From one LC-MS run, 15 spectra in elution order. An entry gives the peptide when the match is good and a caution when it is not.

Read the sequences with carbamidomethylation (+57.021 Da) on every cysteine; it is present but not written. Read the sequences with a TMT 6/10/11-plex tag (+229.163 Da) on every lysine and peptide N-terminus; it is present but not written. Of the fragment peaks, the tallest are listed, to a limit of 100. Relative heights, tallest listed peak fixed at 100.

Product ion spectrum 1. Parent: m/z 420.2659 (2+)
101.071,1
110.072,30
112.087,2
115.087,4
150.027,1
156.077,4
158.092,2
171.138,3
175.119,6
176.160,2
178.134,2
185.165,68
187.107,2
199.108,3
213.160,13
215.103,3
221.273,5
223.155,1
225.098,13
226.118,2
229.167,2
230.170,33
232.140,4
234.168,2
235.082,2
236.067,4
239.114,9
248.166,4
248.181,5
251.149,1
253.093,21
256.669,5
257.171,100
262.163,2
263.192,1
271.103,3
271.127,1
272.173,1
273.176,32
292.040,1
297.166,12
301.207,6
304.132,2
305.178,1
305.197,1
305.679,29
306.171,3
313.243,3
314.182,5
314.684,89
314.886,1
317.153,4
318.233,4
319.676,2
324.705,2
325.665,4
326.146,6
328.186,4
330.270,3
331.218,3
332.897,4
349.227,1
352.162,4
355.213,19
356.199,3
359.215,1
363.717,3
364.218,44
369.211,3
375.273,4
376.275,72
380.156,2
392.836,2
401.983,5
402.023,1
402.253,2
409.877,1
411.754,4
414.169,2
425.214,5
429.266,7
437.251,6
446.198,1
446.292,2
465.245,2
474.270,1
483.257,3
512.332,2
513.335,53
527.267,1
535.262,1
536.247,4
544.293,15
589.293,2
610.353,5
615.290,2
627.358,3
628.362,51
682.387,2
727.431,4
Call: unassigned

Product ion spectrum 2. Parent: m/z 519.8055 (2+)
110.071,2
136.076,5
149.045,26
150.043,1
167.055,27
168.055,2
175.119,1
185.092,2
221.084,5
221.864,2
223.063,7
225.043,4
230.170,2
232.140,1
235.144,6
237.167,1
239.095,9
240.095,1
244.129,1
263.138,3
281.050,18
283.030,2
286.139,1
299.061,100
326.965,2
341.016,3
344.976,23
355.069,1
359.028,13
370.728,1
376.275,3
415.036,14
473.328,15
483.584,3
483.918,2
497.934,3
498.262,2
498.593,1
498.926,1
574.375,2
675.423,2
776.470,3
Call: no confident match

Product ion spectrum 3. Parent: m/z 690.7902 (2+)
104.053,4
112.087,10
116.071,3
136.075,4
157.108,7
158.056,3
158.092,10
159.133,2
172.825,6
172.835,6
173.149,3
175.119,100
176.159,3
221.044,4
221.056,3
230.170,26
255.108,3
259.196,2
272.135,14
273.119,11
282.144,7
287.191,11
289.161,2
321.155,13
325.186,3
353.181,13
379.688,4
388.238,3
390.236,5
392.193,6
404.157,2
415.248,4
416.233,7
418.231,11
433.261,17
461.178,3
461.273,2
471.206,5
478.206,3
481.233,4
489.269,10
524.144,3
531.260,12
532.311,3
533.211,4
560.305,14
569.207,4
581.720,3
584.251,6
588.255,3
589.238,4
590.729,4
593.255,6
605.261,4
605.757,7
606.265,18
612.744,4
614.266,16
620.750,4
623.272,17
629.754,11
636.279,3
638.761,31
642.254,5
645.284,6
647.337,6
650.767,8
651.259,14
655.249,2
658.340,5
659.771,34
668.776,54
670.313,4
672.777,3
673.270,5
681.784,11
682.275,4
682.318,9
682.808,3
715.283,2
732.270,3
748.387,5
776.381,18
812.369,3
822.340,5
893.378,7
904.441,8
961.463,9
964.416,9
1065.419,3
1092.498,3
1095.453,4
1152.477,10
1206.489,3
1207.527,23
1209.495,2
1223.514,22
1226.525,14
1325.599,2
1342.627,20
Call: unknown
Some peaks fit a peptide that may have been co-isolated: GMAASEQGMDR/2 at m/z 691.32, with y1 175.119, b2 418.231, y4 478.206, b3 489.269, b4 560.305, y5 606.265, b5 647.337, b6 776.381, y7 822.340, y8 893.378, b7 904.441, b8 961.463, y9 964.416, b9 1092.498, y10 1095.453, b10 1207.527

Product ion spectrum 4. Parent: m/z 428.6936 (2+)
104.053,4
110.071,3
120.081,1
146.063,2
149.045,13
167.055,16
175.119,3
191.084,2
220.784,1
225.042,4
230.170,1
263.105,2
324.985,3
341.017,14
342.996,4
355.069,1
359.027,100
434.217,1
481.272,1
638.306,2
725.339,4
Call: unknown

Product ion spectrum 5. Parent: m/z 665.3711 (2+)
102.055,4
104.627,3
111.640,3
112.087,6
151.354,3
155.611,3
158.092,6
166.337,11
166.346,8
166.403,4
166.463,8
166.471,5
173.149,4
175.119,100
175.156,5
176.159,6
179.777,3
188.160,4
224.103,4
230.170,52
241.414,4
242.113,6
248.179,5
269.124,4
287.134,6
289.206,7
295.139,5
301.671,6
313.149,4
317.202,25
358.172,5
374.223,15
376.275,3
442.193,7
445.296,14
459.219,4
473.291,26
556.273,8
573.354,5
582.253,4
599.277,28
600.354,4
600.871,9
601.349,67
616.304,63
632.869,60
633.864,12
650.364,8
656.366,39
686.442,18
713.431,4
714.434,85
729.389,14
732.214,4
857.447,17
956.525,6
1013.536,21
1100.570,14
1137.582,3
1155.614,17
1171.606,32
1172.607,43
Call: SGVQIPGSAER (prob. 95%)
Bond coverage: 6 of 10
Interpreted peaks:
| m/z | ion |
|---|---|
| 175.119 | y1 |
| 714.434 | b5 |
| 601.349 | b4 |
| 616.304 | y6 |
| 230.170 | tag ion |
| 656.366 | prec-H2O²⁺ |
| 599.277 | y6-NH3 |
| 473.291 | b3 |
| 317.202 | b1 |
| 1013.536 | y10 |
| 686.442 | a5 |
| 857.447 | y8 |
| 1155.614 | b10 |
| 374.223 | b2 |
| 445.296 | a3 |
| 729.389 | y7 |
| 442.193 | internal PGSAE |
| 289.206 | a1 |
| 242.113 | internal PGS |
| 112.087 | imm(R-NH3) |
| 158.092 | y1-NH3 |
| 287.134 | y2-NH3 |
| 358.172 | y3-NH3 |
| 573.354 | a4 |
| 224.103 | internal PGS-H2O |
| 313.149 | internal PGSA |
| 102.055 | imm(E) |

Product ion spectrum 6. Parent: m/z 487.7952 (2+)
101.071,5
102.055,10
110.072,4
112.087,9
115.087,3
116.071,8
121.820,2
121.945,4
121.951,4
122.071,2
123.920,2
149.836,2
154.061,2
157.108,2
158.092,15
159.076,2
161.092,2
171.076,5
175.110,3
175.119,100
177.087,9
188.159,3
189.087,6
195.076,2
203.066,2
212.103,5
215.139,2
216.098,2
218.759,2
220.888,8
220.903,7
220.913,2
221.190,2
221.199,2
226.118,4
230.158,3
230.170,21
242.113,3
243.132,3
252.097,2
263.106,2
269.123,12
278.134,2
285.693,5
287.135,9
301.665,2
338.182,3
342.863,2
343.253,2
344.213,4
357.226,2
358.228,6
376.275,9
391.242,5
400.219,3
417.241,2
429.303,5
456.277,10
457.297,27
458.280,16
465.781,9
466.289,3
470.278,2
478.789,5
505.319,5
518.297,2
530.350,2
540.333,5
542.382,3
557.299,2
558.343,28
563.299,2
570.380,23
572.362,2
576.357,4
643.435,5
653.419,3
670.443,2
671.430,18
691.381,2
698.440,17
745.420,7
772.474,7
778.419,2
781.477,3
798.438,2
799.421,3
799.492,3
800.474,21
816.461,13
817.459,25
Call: GGLTLER (prob. 50%); alternatively none of these (prob. 50%)
Interpreted peaks:
| m/z | ion |
|---|---|
| 175.119 | y1 |
| 558.343 | b4 |
| 457.297 | b3 |
| 800.474 | b6 |
| 230.170 | tag ion |
| 671.430 | b5 |
| 158.092 | y1-NH3 |
| 102.055 | imm(E) |
| 287.135 | y2-NH3 |
| 112.087 | imm(R-NH3) |
| 772.474 | a6 |
| 429.303 | a3 |
| 643.435 | a5 |
| 478.789 | prec-H2O²⁺ |
| 540.333 | b4-H2O |
| 344.213 | b2 |
| 653.419 | b5-H2O |
| 400.219 | y3-NH3 |
| 417.241 | y3 |
| 530.350 | a4 |
| 157.108 | y1-H2O |
| 518.297 | y4 |

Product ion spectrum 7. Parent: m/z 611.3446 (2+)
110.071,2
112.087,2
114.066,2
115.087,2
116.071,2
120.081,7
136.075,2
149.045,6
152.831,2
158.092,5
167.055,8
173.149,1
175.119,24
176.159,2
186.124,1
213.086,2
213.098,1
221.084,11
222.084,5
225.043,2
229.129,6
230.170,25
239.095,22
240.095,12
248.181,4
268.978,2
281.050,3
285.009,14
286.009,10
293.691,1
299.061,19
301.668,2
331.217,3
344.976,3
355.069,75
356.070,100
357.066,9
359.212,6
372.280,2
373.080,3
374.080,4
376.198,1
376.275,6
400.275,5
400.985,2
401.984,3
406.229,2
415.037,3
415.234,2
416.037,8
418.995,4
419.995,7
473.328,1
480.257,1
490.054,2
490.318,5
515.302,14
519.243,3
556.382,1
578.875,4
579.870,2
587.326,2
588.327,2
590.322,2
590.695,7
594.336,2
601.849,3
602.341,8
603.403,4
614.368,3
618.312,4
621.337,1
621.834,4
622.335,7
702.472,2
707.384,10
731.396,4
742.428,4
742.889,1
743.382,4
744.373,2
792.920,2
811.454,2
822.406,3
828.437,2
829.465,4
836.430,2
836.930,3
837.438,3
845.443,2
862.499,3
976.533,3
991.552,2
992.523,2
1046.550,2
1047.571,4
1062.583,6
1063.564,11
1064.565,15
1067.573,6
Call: no reliable match

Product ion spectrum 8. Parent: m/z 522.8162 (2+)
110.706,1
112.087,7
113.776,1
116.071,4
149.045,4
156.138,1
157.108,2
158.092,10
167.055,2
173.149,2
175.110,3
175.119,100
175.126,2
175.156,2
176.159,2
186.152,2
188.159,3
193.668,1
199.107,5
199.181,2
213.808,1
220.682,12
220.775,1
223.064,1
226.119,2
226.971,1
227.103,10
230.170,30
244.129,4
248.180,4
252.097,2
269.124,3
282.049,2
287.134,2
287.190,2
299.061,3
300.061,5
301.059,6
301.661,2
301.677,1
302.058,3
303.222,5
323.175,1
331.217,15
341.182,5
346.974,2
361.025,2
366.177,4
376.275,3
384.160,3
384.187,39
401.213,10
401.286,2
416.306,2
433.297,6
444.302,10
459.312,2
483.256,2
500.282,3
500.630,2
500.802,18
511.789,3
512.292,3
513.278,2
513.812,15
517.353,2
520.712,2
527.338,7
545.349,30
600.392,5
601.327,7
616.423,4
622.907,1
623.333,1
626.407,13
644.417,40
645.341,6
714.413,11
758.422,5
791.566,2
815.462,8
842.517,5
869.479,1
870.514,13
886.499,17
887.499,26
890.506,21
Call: TLTVPER (prob. 65%); alternatively none of these (prob. 35%)
Interpreted peaks:
| m/z | ion |
|---|---|
| 175.119 | y1 |
| 644.417 | b4 |
| 384.187 | y3-NH3 |
| 545.349 | b3 |
| 230.170 | tag ion |
| 513.812 | prec-H2O²⁺ |
| 331.217 | b1 |
| 870.514 | b6 |
| 626.407 | b4-H2O |
| 714.413 | y6 |
| 227.103 | internal PE |
| 158.092 | y1-NH3 |
| 401.213 | y3 |
| 444.302 | b2 |
| 601.327 | y5 |
| 527.338 | b3-H2O |
| 112.087 | imm(R-NH3) |
| 303.222 | a1 |
| 842.517 | a6 |
| 199.107 | internal PE-CO |
| 616.423 | a4 |
| 500.282 | y4 |
| 287.134 | y2-NH3 |
| 416.306 | a2 |
| 157.108 | y1-H2O |
| 517.353 | a3 |
| 483.256 | y4-NH3 |

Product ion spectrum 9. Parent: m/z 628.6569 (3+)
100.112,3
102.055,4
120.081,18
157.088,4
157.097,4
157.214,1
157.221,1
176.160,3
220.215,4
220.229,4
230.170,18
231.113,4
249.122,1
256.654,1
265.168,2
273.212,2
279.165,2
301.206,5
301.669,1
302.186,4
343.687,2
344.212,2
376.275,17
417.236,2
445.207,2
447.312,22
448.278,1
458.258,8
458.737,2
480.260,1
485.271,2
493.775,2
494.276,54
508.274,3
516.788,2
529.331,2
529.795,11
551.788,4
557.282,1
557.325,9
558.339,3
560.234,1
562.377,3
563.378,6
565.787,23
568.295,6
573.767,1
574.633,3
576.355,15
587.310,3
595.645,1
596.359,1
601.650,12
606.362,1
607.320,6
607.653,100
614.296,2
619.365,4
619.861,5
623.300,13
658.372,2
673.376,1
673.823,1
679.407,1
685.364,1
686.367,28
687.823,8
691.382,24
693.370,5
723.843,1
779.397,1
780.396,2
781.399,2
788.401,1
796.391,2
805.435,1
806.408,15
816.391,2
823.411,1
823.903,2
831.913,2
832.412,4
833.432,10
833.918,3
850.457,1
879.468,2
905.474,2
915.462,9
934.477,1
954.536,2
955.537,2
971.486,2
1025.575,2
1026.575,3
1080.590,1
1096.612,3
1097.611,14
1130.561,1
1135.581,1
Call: unidentified

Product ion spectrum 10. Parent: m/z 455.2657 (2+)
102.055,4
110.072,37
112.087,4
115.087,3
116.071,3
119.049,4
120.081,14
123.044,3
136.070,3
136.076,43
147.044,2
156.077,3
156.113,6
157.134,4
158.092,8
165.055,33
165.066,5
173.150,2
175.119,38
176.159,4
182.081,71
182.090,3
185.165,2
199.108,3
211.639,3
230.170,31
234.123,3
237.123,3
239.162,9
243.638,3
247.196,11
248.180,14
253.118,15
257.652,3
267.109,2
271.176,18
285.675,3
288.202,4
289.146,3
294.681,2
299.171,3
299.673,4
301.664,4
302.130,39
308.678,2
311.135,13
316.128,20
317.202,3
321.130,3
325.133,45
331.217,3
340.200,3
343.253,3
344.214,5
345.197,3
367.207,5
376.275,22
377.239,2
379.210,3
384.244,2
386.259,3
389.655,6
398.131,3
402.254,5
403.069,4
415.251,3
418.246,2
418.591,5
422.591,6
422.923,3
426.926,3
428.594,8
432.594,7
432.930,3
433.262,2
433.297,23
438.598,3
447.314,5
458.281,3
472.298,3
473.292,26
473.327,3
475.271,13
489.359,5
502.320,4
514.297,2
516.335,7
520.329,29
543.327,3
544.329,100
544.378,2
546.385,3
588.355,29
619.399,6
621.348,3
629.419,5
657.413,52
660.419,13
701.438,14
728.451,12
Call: unassigned

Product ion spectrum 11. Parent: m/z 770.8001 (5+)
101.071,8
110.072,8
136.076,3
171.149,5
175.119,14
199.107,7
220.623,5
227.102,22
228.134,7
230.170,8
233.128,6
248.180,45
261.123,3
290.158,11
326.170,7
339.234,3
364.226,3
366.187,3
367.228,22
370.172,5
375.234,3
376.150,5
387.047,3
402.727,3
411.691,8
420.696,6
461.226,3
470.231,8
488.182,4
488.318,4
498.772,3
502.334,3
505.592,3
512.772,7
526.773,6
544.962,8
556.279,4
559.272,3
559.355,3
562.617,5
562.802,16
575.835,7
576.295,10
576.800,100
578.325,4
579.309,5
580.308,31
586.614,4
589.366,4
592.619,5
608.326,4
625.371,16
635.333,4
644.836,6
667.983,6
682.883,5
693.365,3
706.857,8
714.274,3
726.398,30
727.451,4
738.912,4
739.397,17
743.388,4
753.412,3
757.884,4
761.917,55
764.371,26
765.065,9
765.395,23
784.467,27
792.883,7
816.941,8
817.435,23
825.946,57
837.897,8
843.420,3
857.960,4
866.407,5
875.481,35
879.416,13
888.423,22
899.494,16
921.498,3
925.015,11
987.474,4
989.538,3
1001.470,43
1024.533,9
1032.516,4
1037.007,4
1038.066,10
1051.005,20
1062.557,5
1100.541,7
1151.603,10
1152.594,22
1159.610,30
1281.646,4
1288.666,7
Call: no peptide assigned

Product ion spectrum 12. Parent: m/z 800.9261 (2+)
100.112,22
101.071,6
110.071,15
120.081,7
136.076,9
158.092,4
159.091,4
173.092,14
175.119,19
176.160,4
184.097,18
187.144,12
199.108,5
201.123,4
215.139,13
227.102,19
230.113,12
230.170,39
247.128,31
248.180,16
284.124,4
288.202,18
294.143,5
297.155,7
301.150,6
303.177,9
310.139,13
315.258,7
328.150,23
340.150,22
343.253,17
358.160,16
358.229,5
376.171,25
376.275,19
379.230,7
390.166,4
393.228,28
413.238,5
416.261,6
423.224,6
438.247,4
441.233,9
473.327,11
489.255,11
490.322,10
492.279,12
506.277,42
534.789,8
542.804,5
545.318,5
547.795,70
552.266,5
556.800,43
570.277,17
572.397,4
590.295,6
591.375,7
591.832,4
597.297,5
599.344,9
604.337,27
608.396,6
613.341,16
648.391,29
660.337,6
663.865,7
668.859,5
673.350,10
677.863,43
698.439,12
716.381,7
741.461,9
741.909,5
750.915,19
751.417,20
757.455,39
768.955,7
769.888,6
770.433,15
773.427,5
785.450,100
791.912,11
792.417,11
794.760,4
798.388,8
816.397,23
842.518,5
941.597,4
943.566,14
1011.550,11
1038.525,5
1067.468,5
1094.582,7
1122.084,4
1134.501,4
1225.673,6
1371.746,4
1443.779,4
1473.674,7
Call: no reliable match

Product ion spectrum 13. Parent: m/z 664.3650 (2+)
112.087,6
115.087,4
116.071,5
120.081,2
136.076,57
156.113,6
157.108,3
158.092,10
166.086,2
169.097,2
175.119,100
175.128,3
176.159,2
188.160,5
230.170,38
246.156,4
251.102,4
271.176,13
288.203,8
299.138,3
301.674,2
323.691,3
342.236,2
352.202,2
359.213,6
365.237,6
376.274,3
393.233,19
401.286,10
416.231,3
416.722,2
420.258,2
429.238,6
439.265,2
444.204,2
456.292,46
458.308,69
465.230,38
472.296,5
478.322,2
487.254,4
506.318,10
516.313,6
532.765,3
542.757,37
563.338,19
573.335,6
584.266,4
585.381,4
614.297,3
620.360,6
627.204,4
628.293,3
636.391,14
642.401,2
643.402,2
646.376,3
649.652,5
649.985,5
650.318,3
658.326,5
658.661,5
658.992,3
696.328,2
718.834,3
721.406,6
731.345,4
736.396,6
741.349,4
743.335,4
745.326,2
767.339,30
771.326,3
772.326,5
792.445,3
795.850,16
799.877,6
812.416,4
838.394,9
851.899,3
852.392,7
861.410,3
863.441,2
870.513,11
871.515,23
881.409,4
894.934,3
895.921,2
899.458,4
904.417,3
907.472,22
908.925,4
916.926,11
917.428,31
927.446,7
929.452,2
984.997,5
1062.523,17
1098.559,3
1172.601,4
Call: PCPLDDLLR (prob. 60%); alternatively none of these (prob. 40%)
Interpreted peaks:
| m/z | ion |
|---|---|
| 175.119 | y1 |
| 230.170 | tag ion |
| 271.176 | y2-NH3 |
| 158.092 | y1-NH3 |
| 401.286 | y3 |
| 288.203 | y2 |
| 927.446 | b6 |
| 112.087 | imm(R-NH3) |
| 516.313 | y4 |
| 812.416 | b5 |
| 487.254 | b2 |
| 157.108 | y1-H2O |

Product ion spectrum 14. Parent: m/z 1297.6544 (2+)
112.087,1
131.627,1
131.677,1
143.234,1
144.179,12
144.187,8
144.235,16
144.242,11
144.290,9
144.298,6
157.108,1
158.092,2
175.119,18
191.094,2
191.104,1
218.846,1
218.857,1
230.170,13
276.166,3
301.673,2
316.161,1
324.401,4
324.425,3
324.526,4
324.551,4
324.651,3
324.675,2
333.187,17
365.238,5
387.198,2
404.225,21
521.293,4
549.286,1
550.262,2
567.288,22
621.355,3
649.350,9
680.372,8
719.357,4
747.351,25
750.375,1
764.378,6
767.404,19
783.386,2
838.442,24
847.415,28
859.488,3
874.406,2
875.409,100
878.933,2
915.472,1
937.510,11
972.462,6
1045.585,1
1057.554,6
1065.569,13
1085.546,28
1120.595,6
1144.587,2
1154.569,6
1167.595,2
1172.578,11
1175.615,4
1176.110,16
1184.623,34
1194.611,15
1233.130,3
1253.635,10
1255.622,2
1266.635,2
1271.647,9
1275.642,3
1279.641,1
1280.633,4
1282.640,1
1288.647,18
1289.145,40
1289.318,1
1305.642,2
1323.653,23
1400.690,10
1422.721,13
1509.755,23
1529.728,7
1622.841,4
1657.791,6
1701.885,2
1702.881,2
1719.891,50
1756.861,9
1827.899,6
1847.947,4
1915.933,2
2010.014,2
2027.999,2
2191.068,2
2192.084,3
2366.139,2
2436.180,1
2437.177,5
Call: none found

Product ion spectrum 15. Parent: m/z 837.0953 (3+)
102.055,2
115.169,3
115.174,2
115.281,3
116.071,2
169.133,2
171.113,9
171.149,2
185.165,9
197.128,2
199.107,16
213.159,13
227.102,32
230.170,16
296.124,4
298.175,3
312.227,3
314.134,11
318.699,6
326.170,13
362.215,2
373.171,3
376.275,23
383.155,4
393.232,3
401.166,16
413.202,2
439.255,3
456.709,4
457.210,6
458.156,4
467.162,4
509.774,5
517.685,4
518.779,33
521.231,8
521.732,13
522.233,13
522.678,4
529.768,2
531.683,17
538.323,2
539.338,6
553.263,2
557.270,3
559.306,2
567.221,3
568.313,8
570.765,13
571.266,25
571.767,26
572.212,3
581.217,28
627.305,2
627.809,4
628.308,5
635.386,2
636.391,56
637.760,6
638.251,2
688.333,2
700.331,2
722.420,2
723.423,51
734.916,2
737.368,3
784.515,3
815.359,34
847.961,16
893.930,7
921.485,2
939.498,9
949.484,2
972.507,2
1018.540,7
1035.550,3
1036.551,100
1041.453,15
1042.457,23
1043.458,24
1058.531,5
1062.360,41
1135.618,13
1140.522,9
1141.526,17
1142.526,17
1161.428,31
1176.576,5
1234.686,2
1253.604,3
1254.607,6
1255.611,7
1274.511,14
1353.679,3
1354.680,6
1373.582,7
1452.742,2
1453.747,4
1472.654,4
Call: unassigned

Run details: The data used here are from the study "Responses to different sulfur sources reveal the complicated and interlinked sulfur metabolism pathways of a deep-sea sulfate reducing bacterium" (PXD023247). In terms of species, the sample is from Oceanidesulfovibrio marinus. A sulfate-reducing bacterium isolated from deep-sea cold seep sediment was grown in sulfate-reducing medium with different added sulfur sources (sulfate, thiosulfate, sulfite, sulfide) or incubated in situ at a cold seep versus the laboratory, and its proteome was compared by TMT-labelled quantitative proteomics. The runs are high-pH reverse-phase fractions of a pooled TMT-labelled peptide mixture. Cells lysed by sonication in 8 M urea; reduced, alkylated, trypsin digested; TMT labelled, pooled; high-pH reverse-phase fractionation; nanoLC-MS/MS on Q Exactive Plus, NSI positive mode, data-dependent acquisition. Conditions of this sample: run type: fraction series; strain: CS1; material: cells. Digestion enzyme: trypsin. Mass spectrometer Q Exactive Plus, fragmentation HCD.